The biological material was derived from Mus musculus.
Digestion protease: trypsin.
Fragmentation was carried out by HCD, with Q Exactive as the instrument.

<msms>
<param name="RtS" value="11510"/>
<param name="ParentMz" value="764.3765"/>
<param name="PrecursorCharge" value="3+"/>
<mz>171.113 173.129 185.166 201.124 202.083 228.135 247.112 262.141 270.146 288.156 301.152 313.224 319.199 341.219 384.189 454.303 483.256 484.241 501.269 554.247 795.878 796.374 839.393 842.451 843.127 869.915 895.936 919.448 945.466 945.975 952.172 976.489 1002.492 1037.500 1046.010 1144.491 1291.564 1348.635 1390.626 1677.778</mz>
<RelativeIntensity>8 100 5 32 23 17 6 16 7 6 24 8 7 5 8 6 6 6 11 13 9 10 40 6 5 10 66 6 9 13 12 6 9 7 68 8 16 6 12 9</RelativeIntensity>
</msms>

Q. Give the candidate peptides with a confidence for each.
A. TVSNVISSIVFGDRFDYEDK - very strong, 99%

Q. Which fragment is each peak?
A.
173.129  a2
201.124  b2
202.083  int SN
262.141  y2
270.146  b3-H2O
288.156  b3
301.152  int VSN
384.189  b4-H2O
483.256  b5-H2O
484.241  b5-NH3
501.269  b5
554.247  y4
795.878  y13++
796.374  y13++ 13C
839.393  y14++
895.936  y15++
945.466  y16++
945.975  y16++ 13C
1002.492  y17++
1037.500  y18-NH3++
1046.010  y18++
1144.491  y9
1291.564  y10
1390.626  y11
1677.778  y14
Probably mixed in: VAGLLVLNYSNDYNHWLATK (3+), giving b2 171.113, b3 228.135, y3 319.199, b4 341.219, b5 454.303, y11 1348.635